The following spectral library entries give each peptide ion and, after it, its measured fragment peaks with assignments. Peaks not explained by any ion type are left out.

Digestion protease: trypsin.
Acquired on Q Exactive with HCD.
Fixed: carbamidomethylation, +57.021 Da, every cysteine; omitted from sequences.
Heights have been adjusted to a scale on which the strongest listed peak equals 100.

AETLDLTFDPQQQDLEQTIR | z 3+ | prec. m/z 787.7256
"120.081","31" = Imm-F | "173.092","35" = a2 | "175.118","63" = y1 | "187.143","30" = internal-TL-CO | "201.087","83" = b2 | "213.086","31" = internal-DP | "215.138","30" = internal-TL | "226.118","84" = internal-PQ | "229.118","25" = internal-LD | "284.124","49" = b3-H2O
"288.203","27" = y2 | "302.134","60" = b3 | "330.166","61" = internal-TLD | "354.177","38" = internal-PQQ | "389.249","42" = y3 | "397.207","38" = b4-H2O | "512.232","33" = b5-H2O | "517.309","56" = y4 | "530.247","32" = b5 | "646.351","78" = y5
"669.838","35" = y11-NH3++ | "678.348","96" = y11++ | "759.434","75" = y6 | "874.461","100" = y7 | "1002.523","92" = y8 | "1113.552","34" = y9-NH3 | "1130.577","75" = y9
Reliability: 99%

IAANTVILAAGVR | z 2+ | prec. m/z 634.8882
"157.133","36" = a2 | "175.119","17" = y1 | "185.128","63" = b2 | "186.087","10" = internal-AN | "201.123","9" = internal-TV | "216.098","13" = internal-NT | "256.164","16" = b3 | "269.124","10" = internal-ANT-H2O | "287.135","10" = internal-ANT | "331.208","8" = y3
"402.245","14" = y4 | "473.282","32" = y5 | "586.365","50" = y6 | "699.450","100" = y7 | "798.519","50" = y8 | "899.565","28" = y9 | "1013.605","26" = y10 | "1084.644","29" = y11 | "1155.684","9" = y12
Reliability: 99%

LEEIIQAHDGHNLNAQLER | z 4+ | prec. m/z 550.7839
"110.071","18" = Imm-H | "175.119","34" = y1 | "209.103","13" = internal-AH | "215.139","100" = a2 | "231.097","9" = internal-EE-CO | "242.149","11" = internal-IQ | "243.133","55" = b2 | "259.091","20" = internal-EE | "372.179","10" = b3 | "417.245","15" = y3
"545.302","10" = y4 | "616.340","18" = y5 | "702.334","15" = y12++ | "730.383","37" = y6 | "737.856","19" = y13++ | "792.887","9" = b14++ | "793.377","25" = y14-NH3++ | "843.472","10" = y7 | "858.428","15" = y15++ | "957.507","17" = y8
"1151.581","9" = y10
Reliability: 99%

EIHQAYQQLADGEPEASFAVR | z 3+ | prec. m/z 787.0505
"136.075","45" = Imm-Y | "175.119","19" = y1 | "185.128","6" = internal-LA | "187.071","8" = internal-AD | "199.108","7" = internal-EP-CO | "227.103","10" = internal-EP | "298.139","6" = internal-PEA | "380.194","9" = b3 | "435.706","7" = b7++ | "438.732","27" = y8++
"499.736","7" = b8++ | "500.237","7" = b8++ isotope | "508.249","8" = b4 | "561.283","8" = b5-H2O | "579.296","15" = b5 | "650.362","28" = y6 | "724.342","6" = b6-H2O | "742.349","13" = b6 | "779.406","13" = y7 | "870.413","16" = b7
"876.455","100" = y8 | "998.465","22" = b8 | "1062.524","17" = y10 | "1177.545","16" = y11 | "1248.589","12" = y12
Reliability: 99%

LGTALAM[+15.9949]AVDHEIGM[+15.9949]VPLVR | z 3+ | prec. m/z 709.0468
"110.072","32" = Imm-H | "145.097","23" = internal-TA-CO | "171.112","47" = b2 | "173.092","31" = internal-TA | "175.119","61" = y1 | "185.129","37" = internal-AL | "212.102","48" = internal-GTA-H2O | "230.113","23" = internal-GTA | "254.149","47" = b3-H2O | "272.160","46" = b3
"315.204","22" = a4 | "325.187","59" = b4-H2O | "343.198","26" = b4 | "484.323","98" = y4 | "583.389","23" = y5 | "583.821","25" = y10++ | "723.448","62" = y7-CH4SO | "726.384","34" = y13++ | "787.452","59" = y7 | "803.425","100" = y15-CH4SO++
"835.419","51" = y15++ | "836.536","37" = y8-CH4SO | "891.962","27" = y16++ | "900.530","44" = y8 | "1029.570","25" = y9 | "1281.664","26" = y11
Reliability: 99%